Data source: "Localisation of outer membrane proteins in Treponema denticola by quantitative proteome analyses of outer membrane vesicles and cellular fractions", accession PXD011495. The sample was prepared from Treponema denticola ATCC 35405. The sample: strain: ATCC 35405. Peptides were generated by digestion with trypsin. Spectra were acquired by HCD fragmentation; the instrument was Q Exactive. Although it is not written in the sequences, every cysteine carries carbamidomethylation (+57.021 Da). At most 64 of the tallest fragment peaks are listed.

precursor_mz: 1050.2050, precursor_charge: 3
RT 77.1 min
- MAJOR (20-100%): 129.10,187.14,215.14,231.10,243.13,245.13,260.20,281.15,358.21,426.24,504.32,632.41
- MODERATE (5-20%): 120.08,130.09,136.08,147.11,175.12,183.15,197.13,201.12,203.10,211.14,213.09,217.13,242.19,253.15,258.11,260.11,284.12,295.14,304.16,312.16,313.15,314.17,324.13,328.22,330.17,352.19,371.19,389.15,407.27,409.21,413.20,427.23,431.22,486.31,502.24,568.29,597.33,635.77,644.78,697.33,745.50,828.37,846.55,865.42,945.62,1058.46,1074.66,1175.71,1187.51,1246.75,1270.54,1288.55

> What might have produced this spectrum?
LEAGMPLYGHEMTEETLATEVTLKPFIK - confident

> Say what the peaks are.
  120.08 imm F
  129.10 y1-H2O
  130.09 y1-NH3
  136.08 imm Y
  147.11 y1
  183.15 int(PL-CO)
  201.12 int(VT)
  203.10 int(TE-CO)
  211.14 int(PL)
  213.09 int(TE-H2O)
  215.14 a2
  217.13 int(PF-CO)
  231.10 int(TE)
  242.19 y2-H2O
  243.13 b2
  245.13 int(PF)
  258.11 int(EAG)
  260.11 int(AGM)
  260.20 y2
  312.16 int(TEV-H2O)
  314.17 b3
  324.13 int(GHE)
  330.17 int(TEV)
  358.21 int(PFI)
  371.19 b4
  389.15 int(EAGM)
  407.27 y3
  431.22 int(TEVT)
  486.31 y4-H2O
  502.24 b5
  504.32 y4
  568.29 int(PLYGH)
  632.41 y5
  697.33 int(PLYGHE)
  745.50 y6
  846.55 y7
  945.62 y8
  1074.66 y9
  1175.71 y10
  1246.75 y11

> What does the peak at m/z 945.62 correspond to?
m/z 945.62 corresponds to y8, i.e. the last 8 residues (VTLKPFIK), charge 1+.